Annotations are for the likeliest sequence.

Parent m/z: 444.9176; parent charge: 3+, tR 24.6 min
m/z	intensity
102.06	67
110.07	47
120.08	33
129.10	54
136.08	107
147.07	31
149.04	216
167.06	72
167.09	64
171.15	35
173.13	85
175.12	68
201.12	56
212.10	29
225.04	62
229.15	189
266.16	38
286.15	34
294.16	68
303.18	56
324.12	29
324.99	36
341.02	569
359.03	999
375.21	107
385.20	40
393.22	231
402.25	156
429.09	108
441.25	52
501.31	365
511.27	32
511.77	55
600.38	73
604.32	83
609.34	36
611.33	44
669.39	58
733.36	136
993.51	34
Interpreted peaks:
y1 175.12
y2 303.18
y3 402.25
y4 501.31
y5 600.38
b2 294.16
b3 393.22
b5 604.32
b6 733.36
y2-NH3 286.15
b3-H2O 375.21
a1 167.09
a2 266.16
E immonium 102.06
H immonium 110.07
Candidates, best first: {"H[Carbamidomethyl]VVPNEVVVQR": "leaning, 65%", "[Carbamidomethyl]-HVVPNEVVVQR": "doubtful, 10%"}
Positional isomers that this scan does not fully resolve.

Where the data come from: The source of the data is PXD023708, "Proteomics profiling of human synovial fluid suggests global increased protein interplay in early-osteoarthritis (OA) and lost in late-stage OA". The analysed material came from Homo sapiens. Sample conditions: material: synovial fluid; clinical group: knee osteoarthritis. Enzyme used for proteolysis: trypsin. Acquisition: HCD on Q Exactive HF-X.